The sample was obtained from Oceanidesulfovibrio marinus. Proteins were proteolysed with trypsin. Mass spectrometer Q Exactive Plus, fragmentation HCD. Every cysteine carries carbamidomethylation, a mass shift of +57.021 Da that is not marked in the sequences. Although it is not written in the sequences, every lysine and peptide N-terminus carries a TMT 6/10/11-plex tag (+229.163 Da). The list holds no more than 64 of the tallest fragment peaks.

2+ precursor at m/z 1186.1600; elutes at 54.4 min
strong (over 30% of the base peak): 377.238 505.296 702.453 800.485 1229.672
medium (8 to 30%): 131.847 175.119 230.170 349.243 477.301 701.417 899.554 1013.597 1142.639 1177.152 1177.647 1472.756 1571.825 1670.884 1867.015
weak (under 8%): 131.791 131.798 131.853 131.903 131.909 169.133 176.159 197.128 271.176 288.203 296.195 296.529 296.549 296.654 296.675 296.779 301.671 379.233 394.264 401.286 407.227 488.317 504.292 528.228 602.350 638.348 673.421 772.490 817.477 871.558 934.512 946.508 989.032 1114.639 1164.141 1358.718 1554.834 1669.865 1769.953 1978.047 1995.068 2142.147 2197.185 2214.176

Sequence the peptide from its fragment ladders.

The precursor at m/z 1186.1600, charge 2+, has a neutral mass of 2370.305 Da.

y series read C-terminus first; origin at water plus a proton (19.018):
y1 175.119: +156.101 = R
y2 288.203: +113.084 = L/I
y3 401.286: +113.083 = L/I
y4 488.317: +87.031 = S
y6 702.453: +214.136 = a gap, perhaps L/I + T
y7 817.477: +115.024 = D
y 1229.672: +412.195 = an unread stretch
y 1358.718: +129.046 = E
y 1472.756: +114.038 = N
y 1571.825: +99.069 = V
y 1670.884: +99.059 = V
y 1769.953: +99.069 = V
y 1867.015: +97.062 = P
y 1995.068: +128.053 = Q
Gap from the last y ion to MH+: 376.24 = F with the terminal +229.16

b series, N-terminal end first, starting from the mass of a proton (1.007):
b1 377.238: +376.231 = F with the terminal +229.16
b2 505.296: +128.058 = Q
b3 602.350: +97.054 = P
b4 701.417: +99.067 = V
b5 800.485: +99.068 = V
b6 899.554: +99.069 = V
b7 1013.597: +114.043 = N
b8 1142.639: +129.042 = E
b 1554.834: +412.195 = an unread stretch
b 1669.865: +115.031 = D
b 2197.185: +527.320 = an unread stretch
MH+ - H2O - last b ion: 156.12 = R

Putting the steps together: FQPVVVNE(412.195 Da)D(214.136 Da)SLLR. This is not a full sequence. Any L could be I.

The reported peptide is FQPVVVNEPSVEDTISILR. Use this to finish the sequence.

PSVE accounts for the 412.195 gap (calc. 412.196).
TI accounts for the 214.136 gap (calc. 214.132).
The whole peptide comes to 2370.300 Da, against 2370.305 measured.

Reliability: 99%
Peak labels:
- internal-PV-CO, 169.133
- y1, 175.119
- internal-PV, 197.128
- whole tag, 230.170
- y2-NH3, 271.176
- y2, 288.203
- internal-PVV, 296.195
- a1, 349.243
- b1, 377.238
- y3, 401.286
- a2, 477.301
- y4, 488.317
- b2, 505.296
- internal-PSVED, 528.228
- b3, 602.350
- internal-PVVVNE, 638.348
- a4, 673.421
- b4, 701.417
- y6, 702.453
- a5, 772.490
- b5, 800.485
- y7, 817.477
- a6, 871.558
- b6, 899.554
- y18-H2O^2, 989.032
- b7, 1013.597
- a8, 1114.639
- b8, 1142.639
- prec-H2O^2, 1177.152
- prec-NH3^2, 1177.647
- y11, 1229.672
- y12, 1358.718
- y13, 1472.756
- b12, 1554.834
- y14, 1571.825
- b13, 1669.865
- y15, 1670.884
- y16, 1769.953
- y17, 1867.015
- y18-NH3, 1978.047
- y18, 1995.068
- b18, 2197.185